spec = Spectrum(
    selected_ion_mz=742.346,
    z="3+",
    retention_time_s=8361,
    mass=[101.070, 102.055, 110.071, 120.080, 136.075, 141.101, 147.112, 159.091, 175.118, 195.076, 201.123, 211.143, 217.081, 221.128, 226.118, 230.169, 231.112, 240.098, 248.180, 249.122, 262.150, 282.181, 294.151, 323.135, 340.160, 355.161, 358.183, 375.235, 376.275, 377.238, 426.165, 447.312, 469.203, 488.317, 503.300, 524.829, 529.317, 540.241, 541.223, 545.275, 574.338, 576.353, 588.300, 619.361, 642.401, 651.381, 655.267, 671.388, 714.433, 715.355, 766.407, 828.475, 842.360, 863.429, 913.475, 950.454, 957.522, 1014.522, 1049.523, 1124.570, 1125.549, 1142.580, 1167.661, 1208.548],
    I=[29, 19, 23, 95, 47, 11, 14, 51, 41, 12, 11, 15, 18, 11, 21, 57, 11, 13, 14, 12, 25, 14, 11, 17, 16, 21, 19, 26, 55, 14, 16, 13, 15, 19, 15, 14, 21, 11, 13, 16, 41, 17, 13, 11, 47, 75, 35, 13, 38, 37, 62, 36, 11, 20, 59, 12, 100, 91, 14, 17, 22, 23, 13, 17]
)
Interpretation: NPQEADWNQQTFDYLLSR (0.99)
Molecular formula: C98H141N27O33 | Calculated monoisotopic mass: 2224.0185 Da | Explained intensity: 54% | Measured neutral mass: 2224.016 Da | Order taken from the database: N1-Q3, W7-Q9
Fragment assignments:
- immonium Q, 101.070
- immonium E, 102.055
- immonium F, 120.080
- immonium Y, 136.075
- immonium W, 159.091
- y1+, 175.118
- b2-NH3+, 195.076
- internal LS, 201.123
- internal TF-CO, 221.128
- internal PQ, 226.118
- internal TF-H2O, 231.112
- internal TF, 249.122
- y2+, 262.150
- b3-NH3+, 323.135
- b3+, 340.160
- internal PQE, 355.161
- y3+, 375.235
- internal FDY, 426.165
- b4+, 469.203
- y4+, 488.317
- b5+, 540.241
- internal PQEAD, 541.223
- y5+, 651.381
- b6+, 655.267
- y6+, 766.407
- y7+, 913.475
- y8+, 1014.522
- y9-H2O+, 1124.570
- y9-NH3+, 1125.549
- y9+, 1142.580

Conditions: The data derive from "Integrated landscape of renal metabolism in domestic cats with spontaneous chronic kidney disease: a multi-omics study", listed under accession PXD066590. The sample under study is from Felis catus. Sample conditions: material: kidney cortex. The proteins underwent trypsin digestion. Recorded on Orbitrap Fusion Lumos.